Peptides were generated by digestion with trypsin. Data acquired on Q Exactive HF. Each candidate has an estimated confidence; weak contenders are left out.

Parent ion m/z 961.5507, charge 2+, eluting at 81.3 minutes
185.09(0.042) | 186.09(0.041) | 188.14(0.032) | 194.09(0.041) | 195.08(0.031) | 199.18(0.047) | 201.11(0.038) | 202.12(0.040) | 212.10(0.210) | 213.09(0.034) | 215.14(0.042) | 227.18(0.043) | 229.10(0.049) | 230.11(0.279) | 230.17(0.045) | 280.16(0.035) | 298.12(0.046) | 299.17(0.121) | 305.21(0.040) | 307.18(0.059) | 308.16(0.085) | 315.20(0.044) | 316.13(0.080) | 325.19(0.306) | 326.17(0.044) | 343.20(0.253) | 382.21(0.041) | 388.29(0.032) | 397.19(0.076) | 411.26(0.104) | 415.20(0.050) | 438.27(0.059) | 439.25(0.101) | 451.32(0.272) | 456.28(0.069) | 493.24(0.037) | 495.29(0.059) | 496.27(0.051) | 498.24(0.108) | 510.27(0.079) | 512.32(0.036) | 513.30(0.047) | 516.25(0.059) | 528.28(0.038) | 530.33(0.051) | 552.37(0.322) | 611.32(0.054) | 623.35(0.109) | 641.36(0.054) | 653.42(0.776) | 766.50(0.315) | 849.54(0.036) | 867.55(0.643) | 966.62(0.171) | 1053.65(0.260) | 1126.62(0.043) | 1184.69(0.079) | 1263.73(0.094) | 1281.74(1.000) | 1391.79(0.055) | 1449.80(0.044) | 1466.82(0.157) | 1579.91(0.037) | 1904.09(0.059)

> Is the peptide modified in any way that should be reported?
Yes, the following: a TMTpro tag on K15.

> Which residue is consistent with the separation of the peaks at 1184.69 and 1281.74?
The residue matching the gap of 97.05 is proline (P), residue mass 97.05.

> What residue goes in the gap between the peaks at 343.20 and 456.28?
The gap is 113.08, which matches leucine or isoleucine (L/I), residue mass 113.08.

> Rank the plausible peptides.
QTIIGQPMSVTITTK[TMTpro]
Estimated probability: 99%

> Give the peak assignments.
451.32 y1; 552.37 y2; 653.42 y3; 766.50 y4; 867.55 y5; 966.62 y6; 1053.65 y7; 1184.69 y8; 1281.74 y9; 1466.82 y11; 1579.91 y12; 230.11 b2; 343.20 b3; 456.28 b4; 513.30 b5; 641.36 b6; 849.54 y5-H2O; 1263.73 y9-H2O; 1391.79 y10-H2O; 1449.80 y11-NH3; 212.10 b2-H2O; 213.09 b2-NH3; 325.19 b3-H2O; 326.17 b3-NH3; 438.27 b4-H2O; 439.25 b4-NH3; 495.29 b5-H2O; 496.27 b5-NH3; 623.35 b6-H2O; 202.12 a2; 315.20 a3; 186.09 int GQ; 199.18 int II-CO; 201.11 int PM-CO; 215.14 int TI; 227.18 int II; 229.10 int PM; 298.12 int PMS-H2O; 299.17 int IGQ; 316.13 int PMS; 415.20 int PMSV; 516.25 int PMSVT; 305.21 intact tag